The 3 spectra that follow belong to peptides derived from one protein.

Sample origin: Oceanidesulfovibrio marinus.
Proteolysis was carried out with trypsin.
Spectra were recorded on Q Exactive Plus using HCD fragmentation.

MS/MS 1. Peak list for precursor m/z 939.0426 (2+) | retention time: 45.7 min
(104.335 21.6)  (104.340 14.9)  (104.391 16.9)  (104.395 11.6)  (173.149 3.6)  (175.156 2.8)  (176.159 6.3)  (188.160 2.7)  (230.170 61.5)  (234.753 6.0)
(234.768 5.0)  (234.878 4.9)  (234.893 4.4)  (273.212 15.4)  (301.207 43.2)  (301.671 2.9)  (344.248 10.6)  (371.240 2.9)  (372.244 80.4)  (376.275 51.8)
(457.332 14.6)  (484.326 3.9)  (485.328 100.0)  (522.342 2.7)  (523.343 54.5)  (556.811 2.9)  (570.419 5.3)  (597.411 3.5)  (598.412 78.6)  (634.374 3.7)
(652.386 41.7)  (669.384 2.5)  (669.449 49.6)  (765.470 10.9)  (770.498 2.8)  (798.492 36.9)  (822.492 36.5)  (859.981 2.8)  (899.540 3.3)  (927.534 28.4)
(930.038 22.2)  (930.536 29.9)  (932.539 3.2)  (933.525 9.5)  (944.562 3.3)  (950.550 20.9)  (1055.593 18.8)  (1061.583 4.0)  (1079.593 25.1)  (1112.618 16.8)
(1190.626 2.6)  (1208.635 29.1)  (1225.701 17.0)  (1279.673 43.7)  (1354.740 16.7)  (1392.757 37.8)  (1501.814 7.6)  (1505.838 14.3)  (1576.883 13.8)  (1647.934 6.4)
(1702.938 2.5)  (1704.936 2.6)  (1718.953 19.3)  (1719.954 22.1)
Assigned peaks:
m/z 485.328: b3
m/z 372.244: b2
m/z 598.412: b4
m/z 230.170: intact tag
m/z 523.343: y2
m/z 376.275: y1
m/z 669.449: b5
m/z 1279.673: y9
m/z 301.207: b1
m/z 652.386: y3
m/z 1392.757: y10
m/z 798.492: b6
m/z 822.492: y5
m/z 930.536: precursor-NH3++
m/z 1208.635: y8
m/z 927.534: b7
m/z 1079.593: y7
m/z 930.038: precursor-H2O++
m/z 950.550: y6
m/z 1055.593: b8
m/z 1225.701: b10
m/z 1112.618: b9
m/z 1354.740: b11
m/z 273.212: a1
m/z 457.332: a3
m/z 1505.838: y11
m/z 1576.883: y12
m/z 765.470: y4
m/z 344.248: a2
m/z 933.525: y6-NH3
m/z 1501.814: b12
m/z 570.419: a4
m/z 1061.583: y7-H2O
m/z 634.374: y3-H2O
m/z 899.540: a7
m/z 932.539: y6-H2O
m/z 770.498: a6
m/z 1190.626: y8-H2O
ID: [TMT6plex]-AAILAEEQGIEFK[TMT6plex]
ID confidence: secure

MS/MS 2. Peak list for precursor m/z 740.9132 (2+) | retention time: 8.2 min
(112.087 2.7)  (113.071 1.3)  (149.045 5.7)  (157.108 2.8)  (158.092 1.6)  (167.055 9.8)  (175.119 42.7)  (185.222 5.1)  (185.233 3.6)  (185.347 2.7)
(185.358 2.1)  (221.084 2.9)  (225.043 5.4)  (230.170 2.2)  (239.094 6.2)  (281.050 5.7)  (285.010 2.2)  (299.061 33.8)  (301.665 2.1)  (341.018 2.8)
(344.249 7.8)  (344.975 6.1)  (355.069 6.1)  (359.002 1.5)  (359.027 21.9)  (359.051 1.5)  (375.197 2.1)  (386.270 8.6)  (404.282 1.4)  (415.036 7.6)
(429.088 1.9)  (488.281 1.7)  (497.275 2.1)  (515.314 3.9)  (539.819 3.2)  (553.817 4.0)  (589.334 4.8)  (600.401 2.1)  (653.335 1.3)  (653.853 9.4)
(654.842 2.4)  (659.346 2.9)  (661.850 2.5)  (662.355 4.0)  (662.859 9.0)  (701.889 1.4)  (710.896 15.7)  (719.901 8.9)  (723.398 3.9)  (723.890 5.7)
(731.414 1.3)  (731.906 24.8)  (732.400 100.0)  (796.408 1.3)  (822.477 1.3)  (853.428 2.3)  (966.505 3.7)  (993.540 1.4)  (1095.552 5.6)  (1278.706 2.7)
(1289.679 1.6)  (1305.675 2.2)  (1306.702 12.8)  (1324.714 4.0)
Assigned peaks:
m/z 732.400: precursor-NH3++
m/z 175.119: y1
m/z 731.906: precursor-H2O++
m/z 1306.702: b10
m/z 653.853: b10++
m/z 386.270: b1
m/z 1095.552: y10
m/z 589.334: b9++
m/z 553.817: b8++
m/z 515.314: b2
m/z 966.505: y9
m/z 659.346: y6
m/z 157.108: y1-H2O
m/z 1278.706: a10
m/z 112.087: Imm-R-NH3
m/z 853.428: y8
m/z 230.170: intact tag
m/z 301.665: y5++
m/z 375.197: y3
m/z 600.401: a3
m/z 497.275: b7++
m/z 488.281: y4
m/z 1289.679: b10-NH3
m/z 158.092: y1-NH3
m/z 993.540: b7
m/z 822.477: b5
m/z 796.408: y7
ID: [TMT6plex]-REIGHGNLAER
ID confidence: secure

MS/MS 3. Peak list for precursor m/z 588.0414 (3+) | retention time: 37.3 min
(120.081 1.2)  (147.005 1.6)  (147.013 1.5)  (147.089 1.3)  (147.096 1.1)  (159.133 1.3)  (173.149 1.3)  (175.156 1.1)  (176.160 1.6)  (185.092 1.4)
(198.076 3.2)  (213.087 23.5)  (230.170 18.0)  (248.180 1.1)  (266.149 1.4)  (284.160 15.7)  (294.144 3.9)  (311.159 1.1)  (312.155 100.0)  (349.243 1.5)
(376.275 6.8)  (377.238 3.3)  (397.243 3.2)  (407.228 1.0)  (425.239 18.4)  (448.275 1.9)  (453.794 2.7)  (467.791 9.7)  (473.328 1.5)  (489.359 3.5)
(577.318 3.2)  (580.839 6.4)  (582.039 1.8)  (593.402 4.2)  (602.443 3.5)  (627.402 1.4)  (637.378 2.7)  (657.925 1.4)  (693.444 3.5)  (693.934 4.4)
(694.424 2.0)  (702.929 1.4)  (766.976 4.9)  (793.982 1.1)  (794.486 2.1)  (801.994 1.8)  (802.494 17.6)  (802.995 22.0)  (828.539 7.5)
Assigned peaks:
m/z 230.170: intact tag
m/z 467.791: b4++
m/z 828.539: y5
m/z 376.275: y1
m/z 580.839: b6++
m/z 593.402: y6++
m/z 489.359: y2
m/z 693.444: y8++
m/z 602.443: y3
m/z 377.238: b1
m/z 577.318: b3
m/z 637.378: b7++
m/z 448.275: b2
m/z 582.039: precursor-H2O+++
m/z 349.243: a1
m/z 657.925: y7++
m/z 120.081: Imm-F
ID: [TMT6plex]-FAEK[TMT6plex]PEILK[TMT6plex]
ID confidence: secure

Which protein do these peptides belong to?
Polyribonucleotide nucleotidyltransferase (pnp, A0ABX6NLN8).

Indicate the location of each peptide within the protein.
FAEKPEILK (290-298), REIGHGNLAER (405-415), AAILAEEQGIEFK (696-708).

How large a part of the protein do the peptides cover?
4% of the sequence (33 out of 757 residues).